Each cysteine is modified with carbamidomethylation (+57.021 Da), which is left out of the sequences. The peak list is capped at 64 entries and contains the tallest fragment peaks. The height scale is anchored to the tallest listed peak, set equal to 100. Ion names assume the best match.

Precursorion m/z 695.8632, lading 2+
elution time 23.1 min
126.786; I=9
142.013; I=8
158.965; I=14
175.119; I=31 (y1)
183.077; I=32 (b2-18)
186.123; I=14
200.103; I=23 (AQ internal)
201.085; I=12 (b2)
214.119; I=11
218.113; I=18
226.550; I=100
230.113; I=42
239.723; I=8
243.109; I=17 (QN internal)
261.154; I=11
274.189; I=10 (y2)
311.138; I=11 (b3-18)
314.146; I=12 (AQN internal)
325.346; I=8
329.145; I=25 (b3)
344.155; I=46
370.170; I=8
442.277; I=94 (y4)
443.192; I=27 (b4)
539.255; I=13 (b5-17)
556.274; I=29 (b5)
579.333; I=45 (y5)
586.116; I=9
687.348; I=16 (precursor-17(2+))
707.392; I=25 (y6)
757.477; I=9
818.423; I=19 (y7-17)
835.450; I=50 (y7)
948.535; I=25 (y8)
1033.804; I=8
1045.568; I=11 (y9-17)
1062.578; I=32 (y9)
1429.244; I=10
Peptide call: [+42.0106]-SAQNLQQHPAVR
P(correct): 99%
PTMs: acetylation on the N-terminus
Elemental formula: C58H95N21O19
Calculated mass: 1389.7113 Da
Error: +0.4 ppm
Explained intensity: 63%
Bond coverage: 9 of 11
Observed mass: 1389.712 Da
Stretches of unproven order: S1-A2, P9-A10

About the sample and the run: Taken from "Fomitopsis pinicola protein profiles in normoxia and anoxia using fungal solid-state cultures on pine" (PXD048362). The sample was sourced from Fomitopsis pinicola. The proteins were cleaved with trypsin. Analysis was carried out on Orbitrap Exploris 480.